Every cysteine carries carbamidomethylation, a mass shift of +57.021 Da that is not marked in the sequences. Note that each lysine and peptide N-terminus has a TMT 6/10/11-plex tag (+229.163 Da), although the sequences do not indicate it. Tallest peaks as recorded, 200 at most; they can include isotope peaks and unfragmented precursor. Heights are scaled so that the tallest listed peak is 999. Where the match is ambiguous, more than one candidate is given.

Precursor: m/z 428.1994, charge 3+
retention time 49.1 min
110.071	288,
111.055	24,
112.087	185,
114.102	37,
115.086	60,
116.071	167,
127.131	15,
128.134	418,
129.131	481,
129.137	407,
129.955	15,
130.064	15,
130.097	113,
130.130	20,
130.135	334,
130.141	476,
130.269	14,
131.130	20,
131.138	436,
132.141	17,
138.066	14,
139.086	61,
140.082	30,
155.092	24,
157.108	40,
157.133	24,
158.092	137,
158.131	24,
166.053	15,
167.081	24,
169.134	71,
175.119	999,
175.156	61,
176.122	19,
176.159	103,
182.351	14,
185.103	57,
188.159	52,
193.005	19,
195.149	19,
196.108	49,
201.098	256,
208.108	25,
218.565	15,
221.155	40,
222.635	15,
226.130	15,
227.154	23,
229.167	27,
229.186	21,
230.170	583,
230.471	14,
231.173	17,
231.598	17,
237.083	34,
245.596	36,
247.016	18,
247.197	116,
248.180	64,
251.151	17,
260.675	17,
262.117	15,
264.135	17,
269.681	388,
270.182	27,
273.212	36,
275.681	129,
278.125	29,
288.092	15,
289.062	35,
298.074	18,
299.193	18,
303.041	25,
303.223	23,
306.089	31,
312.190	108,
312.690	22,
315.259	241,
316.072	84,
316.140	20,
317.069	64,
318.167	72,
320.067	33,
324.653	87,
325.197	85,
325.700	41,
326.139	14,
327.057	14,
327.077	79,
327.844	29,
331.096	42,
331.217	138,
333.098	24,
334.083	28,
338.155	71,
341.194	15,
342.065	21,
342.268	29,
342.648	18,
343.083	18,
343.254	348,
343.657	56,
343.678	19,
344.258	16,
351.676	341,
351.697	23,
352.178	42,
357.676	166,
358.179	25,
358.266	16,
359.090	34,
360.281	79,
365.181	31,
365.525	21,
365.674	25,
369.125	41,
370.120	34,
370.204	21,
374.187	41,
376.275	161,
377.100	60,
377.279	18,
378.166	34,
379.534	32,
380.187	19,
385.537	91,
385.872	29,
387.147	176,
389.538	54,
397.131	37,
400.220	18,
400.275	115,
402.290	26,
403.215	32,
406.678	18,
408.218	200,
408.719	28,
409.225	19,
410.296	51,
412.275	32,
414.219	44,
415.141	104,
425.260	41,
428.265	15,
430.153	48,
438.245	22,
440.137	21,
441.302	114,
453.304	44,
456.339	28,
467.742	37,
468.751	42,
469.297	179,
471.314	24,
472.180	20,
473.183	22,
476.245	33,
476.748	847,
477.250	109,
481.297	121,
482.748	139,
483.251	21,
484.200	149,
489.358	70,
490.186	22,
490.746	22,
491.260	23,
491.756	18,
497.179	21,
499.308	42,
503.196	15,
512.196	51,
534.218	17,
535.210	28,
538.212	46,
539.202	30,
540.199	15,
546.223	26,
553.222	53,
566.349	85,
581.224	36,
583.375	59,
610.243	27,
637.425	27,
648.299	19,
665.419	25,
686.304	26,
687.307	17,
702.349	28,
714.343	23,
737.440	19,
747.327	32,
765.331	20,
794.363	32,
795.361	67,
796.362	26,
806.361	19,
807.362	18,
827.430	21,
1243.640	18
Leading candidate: IGS[Phospho]FLS[Phospho]NR (0.90)
Theoretical neutral mass: 1281.5723 Da
Bond coverage: 5 of 7
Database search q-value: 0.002
Protein: Centrosomal protein 43 (CEP43, O95684)
Location: 226-233
Species: Homo sapiens
Fragment matches: 175.119 -> y1+, 230.170 -> tag ion, 129.131 -> reporter ion, 130.141 -> reporter ion, 131.138 -> reporter ion, 128.134 -> reporter ion, 129.137 -> reporter ion, 343.254 -> b1+, 130.135 -> reporter ion, 315.259 -> a1+, 112.087 -> imm R-NH3, 469.297 -> b3-H3PO4+, 158.092 -> y1-NH3+, 400.275 -> b2+, 157.108 -> y1-H2O+, 714.343 -> b4+, 827.430 -> b5+, 130.130 -> reporter ion, 176.122 -> y1+ 13C, 231.173 -> tag ion 13C, 132.141 -> reporter ion 13C, 344.258 -> b1+ 13C, 127.131 -> reporter ion

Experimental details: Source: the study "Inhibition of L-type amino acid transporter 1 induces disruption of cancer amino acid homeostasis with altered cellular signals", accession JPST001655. Sample: Homo sapiens. The sample: material: biliary tract cancer cells; strain: KKU-100; time: 30 min; extract: Fe(III)-IMAC phosphopeptide enrichment. The sample was digested using trypsin. MS/MS acquired on Q Exactive.